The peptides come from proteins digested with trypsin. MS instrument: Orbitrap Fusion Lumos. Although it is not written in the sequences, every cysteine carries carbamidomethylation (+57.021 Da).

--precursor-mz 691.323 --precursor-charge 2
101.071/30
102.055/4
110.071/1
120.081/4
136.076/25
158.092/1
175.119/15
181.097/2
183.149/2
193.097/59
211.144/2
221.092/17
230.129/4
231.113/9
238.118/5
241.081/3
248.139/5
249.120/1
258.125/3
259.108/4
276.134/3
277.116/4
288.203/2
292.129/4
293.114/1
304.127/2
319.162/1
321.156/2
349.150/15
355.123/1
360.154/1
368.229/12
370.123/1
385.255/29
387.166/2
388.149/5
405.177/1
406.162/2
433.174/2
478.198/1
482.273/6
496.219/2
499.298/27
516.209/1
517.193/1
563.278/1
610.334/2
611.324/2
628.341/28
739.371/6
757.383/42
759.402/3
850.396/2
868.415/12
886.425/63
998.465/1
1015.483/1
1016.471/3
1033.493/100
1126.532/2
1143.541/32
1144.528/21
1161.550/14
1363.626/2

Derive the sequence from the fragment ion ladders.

The uncharged mass of the precursor at m/z 691.323 (2+) is 1380.631 Da.

y ions, from the C-terminus, starting at water plus a proton (19.018):
y1 175.119: +156.101 = R
y2 288.203: +113.084 = L/I
y3 385.255: +97.052 = P
y4 499.298: +114.043 = N
y5 628.341: +129.043 = E
y6 757.383: +129.042 = E
y7 886.425: +129.042 = E
y8 1033.493: +147.068 = F
y9 1161.550: +128.057 = Q
From the last y ion to the intact peptide (MH+): 220.09 = a gap (could be G + Y, in either order)

b series, read from the N-terminus, starting from a proton (1.007):
b2 221.092: +220.085 = a gap (could be G + Y, in either order)
b3 349.150: +128.058 = Q
b4 496.219: +147.069 = F

Result: <gap 220.085>QFEEENPLR, incomplete where a mass is shown. L is written for L/I.

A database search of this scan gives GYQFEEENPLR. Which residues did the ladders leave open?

220.085 Da is GY, whose residues add up to 220.085.
Peptide mass: 1380.631 Da (calculated).

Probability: 0.99
Marked peaks: 175.12 -> y1, 288.20 -> y2, 385.26 -> y3, 499.30 -> y4, 628.34 -> y5, 757.38 -> y6, 886.43 -> y7, 1033.49 -> y8, 1161.55 -> y9, 221.09 -> b2, 349.15 -> b3, 496.22 -> b4, 158.09 -> y1-NH3, 368.23 -> y3-NH3, 482.27 -> y4-NH3, 610.33 -> y5-H2O, 739.37 -> y6-H2O, 868.42 -> y7-H2O, 1015.48 -> y8-H2O, 1016.47 -> y8-NH3, 1143.54 -> y9-H2O, 1144.53 -> y9-NH3, 193.10 -> a2, 321.16 -> a3, 183.15 -> int PL-CO, 211.14 -> int PL, 248.14 -> int QF-CO, 259.11 -> int FE-H2O, 276.13 -> int QF, 277.12 -> int FE, 292.13 -> int YQ, 387.17 -> int QFE-H2O, 388.15 -> int FEE-H2O, 405.18 -> int QFE, 406.16 -> int FEE, 101.07 -> Imm-Q, 102.06 -> Imm-E, 120.08 -> Imm-F, 136.08 -> Imm-Y